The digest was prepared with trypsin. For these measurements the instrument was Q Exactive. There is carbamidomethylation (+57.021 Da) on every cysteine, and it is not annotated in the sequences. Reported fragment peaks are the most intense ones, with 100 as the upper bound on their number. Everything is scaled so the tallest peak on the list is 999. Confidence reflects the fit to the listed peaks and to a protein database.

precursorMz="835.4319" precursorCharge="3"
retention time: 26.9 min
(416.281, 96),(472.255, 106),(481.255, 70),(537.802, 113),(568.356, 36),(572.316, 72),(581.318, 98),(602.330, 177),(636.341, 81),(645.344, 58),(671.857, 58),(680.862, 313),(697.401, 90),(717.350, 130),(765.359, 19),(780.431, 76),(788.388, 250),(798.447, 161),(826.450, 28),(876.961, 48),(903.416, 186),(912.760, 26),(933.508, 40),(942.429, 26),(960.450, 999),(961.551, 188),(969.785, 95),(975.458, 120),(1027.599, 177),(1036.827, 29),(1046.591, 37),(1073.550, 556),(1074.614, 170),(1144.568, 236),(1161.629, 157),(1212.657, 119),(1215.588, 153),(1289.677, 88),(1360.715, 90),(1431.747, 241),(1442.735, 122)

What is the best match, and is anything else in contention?
  RVQLAETYLSQAALGDAN[Deamidated]ADAIGR [0.98]

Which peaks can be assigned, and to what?
472.255 is b8-H2O²⁺, 481.255 is b8²⁺, 537.802 is b9²⁺, 568.356 is b5, 572.316 is b10-H2O²⁺, 581.318 is b10²⁺, 602.330 is y6, 636.341 is b11-H2O²⁺, 645.344 is b11²⁺, 671.857 is b12-H2O²⁺, 680.862 is b12²⁺, 697.401 is b6, 717.350 is y7, 780.431 is b7-H2O, 788.388 is y8, 798.447 is b7, 903.416 is y9, 942.429 is y10-H2O, 960.450 is y10, 1074.614 is b9, 1144.568 is y12, 1161.629 is b10, 1215.588 is y13, 1289.677 is b11, 1360.715 is b12, 1431.747 is b13

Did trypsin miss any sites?
1: after R1.

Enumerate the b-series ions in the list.
b5, b6, b7, b8, b9, b10, b11, b12 and b13.

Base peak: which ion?
m/z 960.450, ion y10, the last 10 residues (GDANADAIGR), charge 1+.